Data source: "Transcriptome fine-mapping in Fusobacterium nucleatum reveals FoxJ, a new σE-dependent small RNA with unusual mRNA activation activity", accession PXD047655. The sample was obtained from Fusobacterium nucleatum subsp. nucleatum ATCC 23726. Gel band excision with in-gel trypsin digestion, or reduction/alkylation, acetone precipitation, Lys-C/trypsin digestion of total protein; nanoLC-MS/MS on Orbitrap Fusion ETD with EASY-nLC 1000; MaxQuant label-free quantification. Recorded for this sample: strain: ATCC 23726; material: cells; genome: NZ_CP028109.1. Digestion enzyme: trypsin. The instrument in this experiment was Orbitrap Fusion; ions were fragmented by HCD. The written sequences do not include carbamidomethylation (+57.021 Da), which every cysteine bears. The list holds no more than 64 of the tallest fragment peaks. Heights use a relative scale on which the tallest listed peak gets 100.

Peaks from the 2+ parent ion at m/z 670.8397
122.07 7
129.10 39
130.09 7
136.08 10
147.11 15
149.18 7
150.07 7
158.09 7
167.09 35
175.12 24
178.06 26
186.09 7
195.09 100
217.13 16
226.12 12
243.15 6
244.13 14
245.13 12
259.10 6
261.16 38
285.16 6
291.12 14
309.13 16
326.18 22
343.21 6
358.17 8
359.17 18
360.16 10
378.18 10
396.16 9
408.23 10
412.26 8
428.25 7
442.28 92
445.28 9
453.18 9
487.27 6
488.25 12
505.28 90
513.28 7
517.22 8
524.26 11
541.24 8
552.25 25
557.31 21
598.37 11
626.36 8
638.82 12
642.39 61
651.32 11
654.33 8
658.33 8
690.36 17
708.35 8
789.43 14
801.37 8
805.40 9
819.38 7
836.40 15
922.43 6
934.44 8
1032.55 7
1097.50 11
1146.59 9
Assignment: GHNSGVVGQPFNK [confident]
Modified residues: none; Calculated mass: 1339.6633 Da; Error: +1.2 ppm; Share of listed intensity explained: 59%; Cleavages seen: 11 of 12; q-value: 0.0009; Protein match: Major outer membrane protein (HMPREF0397_1003, D5RCR8); Neutral mass: 1339.665 Da; Residues whose order the peaks leave open: G1-H2
Matched peaks:
| m/z | ion |
|---|---|
| 147.11 | y1 |
| 261.16 | y2 |
| 408.23 | y3 |
| 505.28 | y4 |
| 690.36 | y6 |
| 789.43 | y7 |
| 1032.55 | y10 |
| 1146.59 | y11 |
| 195.09 | b2 |
| 309.13 | b3 |
| 396.16 | b4 |
| 453.18 | b5 |
| 552.25 | b6 |
| 651.32 | b7 |
| 708.35 | b8 |
| 836.40 | b9 |
| 129.10 | y1-H2O |
| 130.09 | y1-NH3 |
| 243.15 | y2-H2O |
| 244.13 | y2-NH3 |
| 487.27 | y4-H2O |
| 488.25 | y4-NH3 |
| 291.12 | b3-H2O |
| 819.38 | b9-NH3 |
| 167.09 | a2 |
| 524.26 | a6 |
| 158.09 | int. GQ-CO |
| 186.09 | int. GQ |
| 217.13 | int. PF-CO |
| 226.12 | int. QP |
| 245.13 | int. PF |
| 259.10 | int. NSG |
| 285.16 | int. VGQ |
| 358.17 | int. NSGV |
| 359.17 | int. PFN |